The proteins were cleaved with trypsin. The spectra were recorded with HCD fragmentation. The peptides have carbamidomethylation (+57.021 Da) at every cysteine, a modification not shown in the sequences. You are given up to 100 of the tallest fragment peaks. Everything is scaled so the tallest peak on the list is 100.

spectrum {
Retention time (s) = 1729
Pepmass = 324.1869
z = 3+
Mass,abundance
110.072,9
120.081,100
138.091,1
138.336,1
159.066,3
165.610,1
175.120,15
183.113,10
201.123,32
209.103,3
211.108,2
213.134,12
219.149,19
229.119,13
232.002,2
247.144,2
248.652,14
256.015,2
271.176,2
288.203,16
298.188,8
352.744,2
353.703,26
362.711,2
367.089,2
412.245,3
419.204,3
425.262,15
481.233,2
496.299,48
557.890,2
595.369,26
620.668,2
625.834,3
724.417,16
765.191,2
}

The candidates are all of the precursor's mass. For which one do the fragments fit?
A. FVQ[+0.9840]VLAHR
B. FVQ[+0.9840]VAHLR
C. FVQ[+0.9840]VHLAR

Candidate B, FVQ[+0.9840]VAHLR. Matched b and y ions: 9 for A, 12 for B and 9 for C.

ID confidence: 99%
Fragment matches: 110.072 (immonium H), 120.081 (immonium F), 175.120 (y1), 201.123 (int VQ[+0.9840]-CO), 209.103 (int AH), 213.134 (y3(2+)), 219.149 (a2), 229.119 (int VQ[+0.9840]), 247.144 (b2), 248.652 (y4(2+)), 271.176 (y2-NH3), 288.203 (y2), 298.188 (y5(2+)), 362.711 (y6(2+)), 412.245 (y7(2+)), 425.262 (y3), 496.299 (y4), 595.369 (y5), 724.417 (y6)